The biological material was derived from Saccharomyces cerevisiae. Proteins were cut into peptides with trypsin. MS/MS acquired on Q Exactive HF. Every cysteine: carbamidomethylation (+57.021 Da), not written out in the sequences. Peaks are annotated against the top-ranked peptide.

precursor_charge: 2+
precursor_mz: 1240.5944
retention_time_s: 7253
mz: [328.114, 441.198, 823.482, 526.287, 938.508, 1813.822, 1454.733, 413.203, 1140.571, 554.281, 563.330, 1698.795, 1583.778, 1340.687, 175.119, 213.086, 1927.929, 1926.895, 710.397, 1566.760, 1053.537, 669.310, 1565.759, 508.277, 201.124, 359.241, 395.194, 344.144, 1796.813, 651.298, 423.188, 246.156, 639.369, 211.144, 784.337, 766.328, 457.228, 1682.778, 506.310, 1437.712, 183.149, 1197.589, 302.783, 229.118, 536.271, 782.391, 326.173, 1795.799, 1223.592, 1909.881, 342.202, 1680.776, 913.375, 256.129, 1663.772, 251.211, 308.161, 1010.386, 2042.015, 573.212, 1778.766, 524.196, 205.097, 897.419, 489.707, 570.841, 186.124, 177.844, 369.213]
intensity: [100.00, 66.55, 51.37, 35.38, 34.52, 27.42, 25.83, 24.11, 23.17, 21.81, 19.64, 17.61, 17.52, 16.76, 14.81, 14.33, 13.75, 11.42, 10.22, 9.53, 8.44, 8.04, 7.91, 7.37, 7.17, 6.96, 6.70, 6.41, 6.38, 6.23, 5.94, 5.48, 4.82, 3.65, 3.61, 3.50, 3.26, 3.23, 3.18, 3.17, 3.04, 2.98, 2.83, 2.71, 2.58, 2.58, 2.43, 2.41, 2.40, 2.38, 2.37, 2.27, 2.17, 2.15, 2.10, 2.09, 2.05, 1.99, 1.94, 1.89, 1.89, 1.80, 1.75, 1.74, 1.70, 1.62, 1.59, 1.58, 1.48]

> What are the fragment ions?
175.119 -> y(1) +R | 246.156 -> y(2) +A | 359.241 -> y(3) +L | 506.310 -> y(4) +F | 563.330 -> y(5) +G | 710.397 -> y(6) +F | 823.482 -> y(7) +L | 938.508 -> y(8) +D | 1053.537 -> y(9) +D | 1140.571 -> y(10) +S | 1340.687 -> y(12) +VT | 1454.733 -> y(13) +N | 1583.778 -> y(14) +E | 1698.795 -> y(15) +D | 1813.822 -> y(16) +D | 1926.895 -> y(17) +L | 211.144 -> b(2) +IP | 326.173 -> b(3) +D | 441.198 -> b(4) +D | 554.281 -> b(5) +L | 782.391 -> b(7) +LD | 897.419 -> b(8) +D | 1437.712 -> y(13)-NH3 | 1565.759 -> y(14)-H2O | 1680.776 -> y(15)-H2O | 1795.799 -> y(16)-H2O | 1796.813 -> y(16)-NH3 | 1909.881 -> y(17)-NH3 | 308.161 -> b(3)-H2O | 423.188 -> b(4)-H2O | 536.271 -> b(5)-H2O | 183.149 -> a(2) | 413.203 -> a(4) | 526.287 -> a(5) | 201.124 -> internal VT | 205.097 -> internal FG | 213.086 -> internal PD | 229.118 -> internal DL | 328.114 -> internal PDD | 342.202 -> internal DLL | 344.144 -> internal DDL | 457.228 -> internal DDLL | 669.310 -> internal PDDLLD | 1566.760 -> y(14)-H2O M+1

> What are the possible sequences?
IPDDLLDDENVTSDDLFGFLAR (confident)

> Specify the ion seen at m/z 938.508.
m/z 938.508 is assigned as y(8), that is, the last 8 residues (DLFGFLAR), charge 1+.

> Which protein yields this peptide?
Glucokinase-1 (GLK1, P17709), residues 113 to 134.

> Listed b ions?
b2, b3, b4, b5, b7 and b8.

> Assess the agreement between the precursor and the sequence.
The mass error is -0.5 ppm, as the calculated m/z is 1240.5950.